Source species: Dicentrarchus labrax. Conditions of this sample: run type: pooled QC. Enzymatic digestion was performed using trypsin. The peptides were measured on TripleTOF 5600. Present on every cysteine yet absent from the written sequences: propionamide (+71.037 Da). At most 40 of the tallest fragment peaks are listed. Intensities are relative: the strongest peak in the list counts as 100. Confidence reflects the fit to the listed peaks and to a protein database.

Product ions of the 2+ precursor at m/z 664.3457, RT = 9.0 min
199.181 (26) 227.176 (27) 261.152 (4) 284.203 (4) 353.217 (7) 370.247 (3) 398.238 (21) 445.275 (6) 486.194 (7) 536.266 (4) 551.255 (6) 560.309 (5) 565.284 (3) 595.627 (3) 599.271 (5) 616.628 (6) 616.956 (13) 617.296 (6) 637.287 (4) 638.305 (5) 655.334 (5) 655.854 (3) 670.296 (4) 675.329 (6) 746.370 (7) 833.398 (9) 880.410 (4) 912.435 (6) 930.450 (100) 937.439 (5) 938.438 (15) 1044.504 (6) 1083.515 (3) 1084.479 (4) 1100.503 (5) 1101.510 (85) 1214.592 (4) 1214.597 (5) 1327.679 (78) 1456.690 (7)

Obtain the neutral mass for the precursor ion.
Neutral mass = 2 × (m/z − 1.00728) = 1326.677 Da.

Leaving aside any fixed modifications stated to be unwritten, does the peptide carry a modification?
Modifications to report: none.

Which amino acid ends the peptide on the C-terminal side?
Lysine, K.

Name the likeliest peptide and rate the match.
ILGNPSADDLANK, probability 0.99

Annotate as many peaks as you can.
mz,ion
930.450,y9
1101.510,y11
1327.679,prec
227.176,b2
199.181,a2
398.238,b4
833.398,y8
746.370,y7
1044.504,y10
551.255,y11(2+)
675.329,y6
912.435,y9-18
445.275,y4
560.309,y5
655.334,prec-18(2+)
1214.597,y12
284.203,b3
261.152,y2
1084.479,y11-17
1083.515,y11-18

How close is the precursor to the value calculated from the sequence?
A theoretical m/z of 664.3462 puts the error at -0.8 ppm.

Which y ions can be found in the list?
y2, y4, y5, y6, y7, y8, y9, y10, y11 and y12.

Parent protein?
Myosin, light polypeptide 3, skeletal muscle (A0A8C4IX57), residues 65 to 77 (shared; other genes: 4).

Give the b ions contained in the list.
b2, b3 and b4.